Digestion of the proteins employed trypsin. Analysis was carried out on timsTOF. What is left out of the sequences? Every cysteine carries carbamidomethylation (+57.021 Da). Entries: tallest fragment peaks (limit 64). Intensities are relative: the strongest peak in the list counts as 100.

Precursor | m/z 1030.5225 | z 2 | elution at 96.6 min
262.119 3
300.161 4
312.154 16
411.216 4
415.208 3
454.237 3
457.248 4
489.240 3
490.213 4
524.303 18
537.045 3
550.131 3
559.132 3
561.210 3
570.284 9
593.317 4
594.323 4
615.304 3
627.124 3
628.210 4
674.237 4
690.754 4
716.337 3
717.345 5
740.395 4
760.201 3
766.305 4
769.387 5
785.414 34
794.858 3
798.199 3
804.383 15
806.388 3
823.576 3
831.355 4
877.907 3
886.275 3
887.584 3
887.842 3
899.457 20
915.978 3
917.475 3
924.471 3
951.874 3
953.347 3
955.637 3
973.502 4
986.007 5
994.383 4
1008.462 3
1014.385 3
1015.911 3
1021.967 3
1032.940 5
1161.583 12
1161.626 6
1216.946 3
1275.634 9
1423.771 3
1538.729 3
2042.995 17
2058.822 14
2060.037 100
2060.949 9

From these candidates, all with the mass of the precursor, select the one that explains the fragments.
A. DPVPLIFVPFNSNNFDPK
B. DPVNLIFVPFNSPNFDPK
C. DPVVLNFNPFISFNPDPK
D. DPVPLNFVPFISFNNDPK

C, that is, DPVVLNFNPFISFNPDPK. Matched b and y ions stand at 2 for A, 4 for B, 12 for C and 2 for D.

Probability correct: 99%
Fragment assignments: 2060.04 [parent], 785.41 [b7], 899.46 [b8], 524.30 [b5], 312.15 [b3], 804.38 [y7], 1161.58 [y10], 1275.63 [y11], 570.28 [y5], 717.35 [y6], 411.22 [b4], 917.48 [y8], 489.24 [int. LNFN], 924.47 [y16²⁺], 915.98 [y16-NH3²⁺]